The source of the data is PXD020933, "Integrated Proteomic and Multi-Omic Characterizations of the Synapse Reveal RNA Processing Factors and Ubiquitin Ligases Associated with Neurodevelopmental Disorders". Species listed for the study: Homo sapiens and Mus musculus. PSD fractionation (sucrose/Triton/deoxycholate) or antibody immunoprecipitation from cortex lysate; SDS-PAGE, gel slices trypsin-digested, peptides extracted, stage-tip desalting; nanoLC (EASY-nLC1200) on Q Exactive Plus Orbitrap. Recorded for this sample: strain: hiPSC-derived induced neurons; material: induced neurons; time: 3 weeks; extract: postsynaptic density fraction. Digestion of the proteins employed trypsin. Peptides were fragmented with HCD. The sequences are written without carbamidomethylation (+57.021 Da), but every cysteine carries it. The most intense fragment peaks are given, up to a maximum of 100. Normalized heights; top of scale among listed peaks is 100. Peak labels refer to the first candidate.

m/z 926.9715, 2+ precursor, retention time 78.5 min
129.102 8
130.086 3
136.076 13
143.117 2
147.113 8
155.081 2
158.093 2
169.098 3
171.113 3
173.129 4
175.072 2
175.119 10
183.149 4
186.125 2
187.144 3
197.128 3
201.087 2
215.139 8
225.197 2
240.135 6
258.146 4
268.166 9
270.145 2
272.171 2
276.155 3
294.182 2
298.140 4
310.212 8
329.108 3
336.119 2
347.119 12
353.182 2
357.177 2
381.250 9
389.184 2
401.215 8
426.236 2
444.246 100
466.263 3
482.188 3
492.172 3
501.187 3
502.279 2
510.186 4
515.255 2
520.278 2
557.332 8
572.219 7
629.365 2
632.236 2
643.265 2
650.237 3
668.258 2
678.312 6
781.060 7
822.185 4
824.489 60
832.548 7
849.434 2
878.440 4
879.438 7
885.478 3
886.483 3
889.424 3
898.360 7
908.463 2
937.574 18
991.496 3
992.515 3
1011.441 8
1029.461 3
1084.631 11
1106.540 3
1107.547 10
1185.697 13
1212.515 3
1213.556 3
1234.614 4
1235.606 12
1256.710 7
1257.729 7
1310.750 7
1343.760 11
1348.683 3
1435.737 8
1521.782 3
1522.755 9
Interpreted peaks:
147.113  y1 +K
276.155  y2 +E
444.246  y4 +PA
557.332  y5 +I
824.489  y8 +PGL
937.574  y9 +L
1084.631  y10 +F
1185.697  y11 +T
1256.710  y12 +A
1343.760  y13 +S
175.072  b2 +SS
347.119  b4 +GD
510.186  b5 +Y
668.258  b7 +SA
1029.461  b10 +TFL
129.102  y1-H2O
130.086  y1-NH3
258.146  y2-H2O
426.236  y4-H2O
329.108  b4-H2O
492.172  b5-H2O
650.237  b7-H2O
898.360  b9-H2O
1011.441  b10-H2O
482.188  a5
143.117  internal-GL-CO
155.081  internal-PG
169.098  internal-PA
171.113  internal-GL
201.087  internal-AE
268.166  internal-LPG
298.140  internal-PAE
336.119  internal-GDY
381.250  internal-LPGL
136.076  Y immonium
Possible sequences:
1. SSGDYSATFLPGLIPAEK, probability 0.99
PTMs: none
Calculated monoisotopic mass: 1851.9254 Da
Precursor error: +1.6 ppm
Intensity explained: 61%
Bond coverage: 12 of 17
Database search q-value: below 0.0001
Measured neutral mass: 1851.928 Da
Order not fixed by the main ion series: G3-D4, P11-L13, P15-A16